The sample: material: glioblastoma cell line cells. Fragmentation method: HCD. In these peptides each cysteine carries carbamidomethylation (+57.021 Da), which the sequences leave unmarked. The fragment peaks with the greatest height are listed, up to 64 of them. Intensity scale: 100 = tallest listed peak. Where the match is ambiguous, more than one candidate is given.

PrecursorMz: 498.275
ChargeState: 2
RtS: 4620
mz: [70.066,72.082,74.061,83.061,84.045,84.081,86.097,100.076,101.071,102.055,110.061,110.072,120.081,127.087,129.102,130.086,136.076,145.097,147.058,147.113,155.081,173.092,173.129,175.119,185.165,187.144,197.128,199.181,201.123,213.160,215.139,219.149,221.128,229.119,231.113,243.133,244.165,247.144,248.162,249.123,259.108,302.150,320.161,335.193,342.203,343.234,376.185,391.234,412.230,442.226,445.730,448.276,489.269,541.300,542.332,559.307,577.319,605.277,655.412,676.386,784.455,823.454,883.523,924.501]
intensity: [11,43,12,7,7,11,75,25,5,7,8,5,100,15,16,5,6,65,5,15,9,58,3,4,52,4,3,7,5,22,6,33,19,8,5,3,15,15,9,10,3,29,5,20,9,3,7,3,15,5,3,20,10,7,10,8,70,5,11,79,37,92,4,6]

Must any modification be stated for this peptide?
No.

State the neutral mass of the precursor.
Computed: 994.535 Da. Method: (m/z − 1.00728) × 2.

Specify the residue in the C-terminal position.
Residue: lysine (K).

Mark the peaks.
imm F at 120.081, y7 at 823.454, y6 at 676.386, imm L/I at 86.097, y5 at 577.319, a2 at 145.097, b2 at 173.092, imm V at 72.082, int(FV-CO) at 219.149, b3-H2O at 302.150, y3 at 335.193, y4 at 448.276, int(TF-CO) at 221.128, y1-H2O at 129.102, int(FV) at 247.144, y1 at 147.113, y7++ at 412.230, imm T at 74.061, imm K-NH3 at 84.081, parent-H2O++ at 489.269, int(TF) at 249.123, y2 at 248.162, int(VEL) at 342.203, b2-H2O at 155.081, y5-H2O at 559.307, int(VE) at 229.119, imm E-H2O at 84.045, imm E at 102.055, int(FVE) at 376.185, y8 at 924.501, int(EL-CO) at 215.139, int(LS) at 201.123, b3 at 320.161, int(TF-H2O) at 231.113, y1-NH3 at 130.086, int(EL) at 243.133, int(LS-CO) at 173.129

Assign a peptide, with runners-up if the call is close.
ATFVELSTK
Est. probability: 99%
Also possible: n/a

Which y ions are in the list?
y1, y2, y3, y4, y5, y6, y7 and y8.

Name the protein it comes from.
Aldo-keto reductase family 1 member B10 (AKR1B10, O60218), residues 2 to 10; it is shared, with other genes numbering 1.